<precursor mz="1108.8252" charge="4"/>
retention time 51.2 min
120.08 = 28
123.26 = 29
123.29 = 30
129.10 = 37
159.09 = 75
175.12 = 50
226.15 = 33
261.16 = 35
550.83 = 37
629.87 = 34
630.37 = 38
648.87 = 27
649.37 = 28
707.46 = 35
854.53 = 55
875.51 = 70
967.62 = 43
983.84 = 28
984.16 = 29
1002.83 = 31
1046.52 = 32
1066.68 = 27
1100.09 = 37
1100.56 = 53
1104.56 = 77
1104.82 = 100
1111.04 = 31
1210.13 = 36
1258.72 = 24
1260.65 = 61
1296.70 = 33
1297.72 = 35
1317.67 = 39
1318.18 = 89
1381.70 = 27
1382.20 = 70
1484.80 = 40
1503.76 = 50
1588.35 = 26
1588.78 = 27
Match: RPNIILFLVDDMGWQDTSLPFWREEDGTPKPTFLNKR
Confidence in the match: strong, 90%
Elemental formula: C203H307N53O57S | Bond coverage: 12 of 36 | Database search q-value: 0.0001
Assignments:
ion	m/z
y1	175.12
y7	875.51
y9++	550.83
y11	1258.72
y11++	629.87
y22++	1317.67
y23++	1381.70
b6	707.46
b7	854.53
b8	967.62
b9	1066.68
b11++	648.87
b13	1484.80
y18-H2O++	1100.56
p-NH3++++	1104.56
internal-PK	226.15
internal-LF	261.16
imm F	120.08
imm W	159.09
y11++ iso1	630.37
b11++ iso1	649.37
p-NH3++++ iso1	1104.82
y22++ iso1	1318.18
y23++ iso1	1382.20

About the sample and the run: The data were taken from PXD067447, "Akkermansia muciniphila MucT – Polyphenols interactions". The analysed material came from Akkermansia muciniphila ATCC BAA-835. Sample details: strain: MucT (ATCC BAA-835); material: cells; medium: basal medium; treatment: vehicle control; time: 21 h. Digestion enzyme: trypsin. For these measurements the instrument was Orbitrap Exploris 480 and fragmentation was done by HCD.